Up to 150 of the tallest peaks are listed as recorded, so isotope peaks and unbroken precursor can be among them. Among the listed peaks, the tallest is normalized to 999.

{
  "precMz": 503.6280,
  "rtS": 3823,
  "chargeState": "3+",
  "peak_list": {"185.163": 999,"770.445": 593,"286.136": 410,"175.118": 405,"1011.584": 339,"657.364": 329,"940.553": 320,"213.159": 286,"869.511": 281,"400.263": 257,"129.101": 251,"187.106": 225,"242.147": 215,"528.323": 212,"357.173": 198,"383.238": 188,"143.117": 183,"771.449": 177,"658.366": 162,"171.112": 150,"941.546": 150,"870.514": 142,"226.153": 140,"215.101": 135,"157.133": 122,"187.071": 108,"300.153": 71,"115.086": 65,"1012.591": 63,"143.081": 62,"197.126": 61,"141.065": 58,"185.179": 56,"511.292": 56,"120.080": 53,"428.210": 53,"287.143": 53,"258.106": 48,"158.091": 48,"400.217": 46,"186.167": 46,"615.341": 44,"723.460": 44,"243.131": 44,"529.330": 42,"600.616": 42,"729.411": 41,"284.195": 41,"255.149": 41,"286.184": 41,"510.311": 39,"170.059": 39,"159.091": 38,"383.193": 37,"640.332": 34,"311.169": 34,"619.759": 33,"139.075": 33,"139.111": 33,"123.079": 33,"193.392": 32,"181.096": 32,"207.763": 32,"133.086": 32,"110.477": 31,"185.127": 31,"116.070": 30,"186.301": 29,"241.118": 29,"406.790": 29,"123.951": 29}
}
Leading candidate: VLADVAAVLEQPKR (0.99)
Modifications: none
Elemental formula: C67H117N19O20
Theoretical neutral mass: 1507.8722 Da
Mass error: -6.7 ppm
Cleavages seen: 10 of 13
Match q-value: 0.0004
From protein: Dihydrolipoamide acetyltransferase component of pyruvate dehydrogenase complex (bkdC1, Q9XA62)
Species: Streptomyces coelicolor
Neutral mass: 1507.862 Da
Interpreted peaks: 185.163 = a2, 770.445 = y6, 286.136 = ADV internal, 175.118 = y1, 1011.584 = y9, 657.364 = y5, 940.553 = y8, 213.159 = b2, 869.511 = y7, 400.263 = y3, 187.106 = DV-CO internal, 242.147 = VAA internal, 528.323 = y4, 357.173 = ADVA internal, 383.238 = y3-NH3, 143.117 = VA-CO internal, 771.449 = y6 M+1, 658.366 = y5 M+1, 171.112 = VA internal, 870.514 = y7 M+1, 226.153 = PK internal, 215.101 = DV internal, 157.133 = LA-CO internal, 187.071 = AD internal, 300.153 = LAD internal, 115.086 = AA-CO internal, 1012.591 = y9 M+1, 143.081 = AA internal, 511.292 = y4-NH3, 258.106 = EQ internal, 158.091 = y1-NH3, 186.167 = a2 M+1, 243.131 = LE internal, 529.330 = y4 M+1, 284.195 = b3, 286.184 = y2-NH3, 510.311 = y4-H2O, 640.332 = y5-NH3, 185.127 = LA internal

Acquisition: Source organism: Streptomyces coelicolor A3(2). Sample conditions: strain: A3(2); material: 70S ribosome fraction; genotype: wblC deletion mutant; treatment: tetracycline; dose: 0.25 µg/ml; time: 2 h. Proteins were digested with trypsin. Tandem mass spectra were obtained on Q Exactive by means of HCD fragmentation.